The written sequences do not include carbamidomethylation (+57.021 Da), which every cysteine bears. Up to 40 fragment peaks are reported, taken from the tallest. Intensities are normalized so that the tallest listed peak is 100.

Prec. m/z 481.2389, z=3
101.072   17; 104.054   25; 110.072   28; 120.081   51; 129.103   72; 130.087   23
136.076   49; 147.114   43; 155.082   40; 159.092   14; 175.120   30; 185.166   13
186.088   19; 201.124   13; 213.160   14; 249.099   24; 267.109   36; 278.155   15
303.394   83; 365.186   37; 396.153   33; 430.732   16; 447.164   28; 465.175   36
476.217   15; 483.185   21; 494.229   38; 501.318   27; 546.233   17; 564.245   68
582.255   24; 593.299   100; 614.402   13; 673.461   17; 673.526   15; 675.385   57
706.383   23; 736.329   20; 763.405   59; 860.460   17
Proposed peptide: EHESVPGIVESMK
Probability correct: 99%
Not ruled out: -
Elemental formula: C61H100N16O22S
Theoretical neutral mass: 1440.6919 Da
Precursor error: +2.1 ppm
Matched intensity: 65%
Bond coverage: 11 of 12
Taxon: Drosophila melanogaster
Order taken from the database: E1-H2
Fragment ions: [(104.054, "Imm-M"), (110.072, "Imm-H"), (129.103, "y1-H2O"), (130.087, "y1-NH3"), (147.114, "y1"), (155.082, "int(PG)"), (185.166, "int(IV-CO)"), (213.160, "int(IV)"), (249.099, "b2-H2O"), (267.109, "b2"), (278.155, "y2"), (365.186, "y3"), (396.153, "b3"), (430.732, "y8(2+)"), (465.175, "b4-H2O"), (476.217, "y4-H2O"), (483.185, "b4"), (494.229, "y4"), (564.245, "b5-H2O"), (582.255, "b5"), (593.299, "y5"), (706.383, "y6"), (736.329, "b7"), (763.405, "y7"), (860.460, "y8")]

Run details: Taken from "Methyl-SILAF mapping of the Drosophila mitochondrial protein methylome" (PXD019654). This sample is of Drosophila melanogaster origin. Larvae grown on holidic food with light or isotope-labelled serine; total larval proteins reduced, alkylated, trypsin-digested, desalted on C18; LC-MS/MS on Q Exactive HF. The digest was prepared with trypsin. Fragmented by HCD.